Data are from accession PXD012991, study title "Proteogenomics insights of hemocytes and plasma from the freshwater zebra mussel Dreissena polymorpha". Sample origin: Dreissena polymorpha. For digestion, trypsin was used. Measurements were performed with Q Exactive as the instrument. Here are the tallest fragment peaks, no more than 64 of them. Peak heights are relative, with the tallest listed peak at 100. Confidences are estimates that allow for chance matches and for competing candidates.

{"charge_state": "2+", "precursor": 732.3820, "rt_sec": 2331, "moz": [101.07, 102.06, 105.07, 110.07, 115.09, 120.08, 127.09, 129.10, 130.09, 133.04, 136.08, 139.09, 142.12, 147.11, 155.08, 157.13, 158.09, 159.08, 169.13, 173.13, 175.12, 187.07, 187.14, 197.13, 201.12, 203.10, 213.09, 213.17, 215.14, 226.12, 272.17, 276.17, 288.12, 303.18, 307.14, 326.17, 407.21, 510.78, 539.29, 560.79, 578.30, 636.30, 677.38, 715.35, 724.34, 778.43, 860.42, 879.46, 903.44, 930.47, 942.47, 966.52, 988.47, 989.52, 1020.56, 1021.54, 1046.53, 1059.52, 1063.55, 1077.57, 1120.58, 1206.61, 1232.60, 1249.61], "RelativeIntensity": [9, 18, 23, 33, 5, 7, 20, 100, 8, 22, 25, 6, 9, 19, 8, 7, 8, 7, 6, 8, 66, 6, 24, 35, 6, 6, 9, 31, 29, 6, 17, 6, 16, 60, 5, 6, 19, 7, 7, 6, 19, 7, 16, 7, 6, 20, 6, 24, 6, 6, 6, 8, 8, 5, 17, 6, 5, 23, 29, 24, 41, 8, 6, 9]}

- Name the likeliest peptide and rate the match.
  LTEGPSTTVK[Carbamyl]MTR (confidence 90%)

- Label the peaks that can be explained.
  y1	175.12
y2	276.17
y3	407.21
y4	578.30
y5	677.38
y6	778.43
y7	879.46
y8	966.52
y9	1063.55
y10	1120.58
y10++	560.79
y11	1249.61
b2	215.14
y1-NH3	158.09
y9-NH3	1046.53
y11-NH3	1232.60
b2-H2O	197.13
b3-H2O	326.17
a2	187.14
int TEG	288.12
imm(E)	102.06

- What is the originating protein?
  pyruvate dehydrogenase (acetyl-transferring) (DPMN_013173, A0A9D4S3I8), residues 27 to 39 (not unique: other genes encoding it, 1).

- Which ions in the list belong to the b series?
  b2.

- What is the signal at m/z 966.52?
  m/z: 966.52 | Ion: y8 | Description: the last 8 residues (STTVKMTR), charge 1+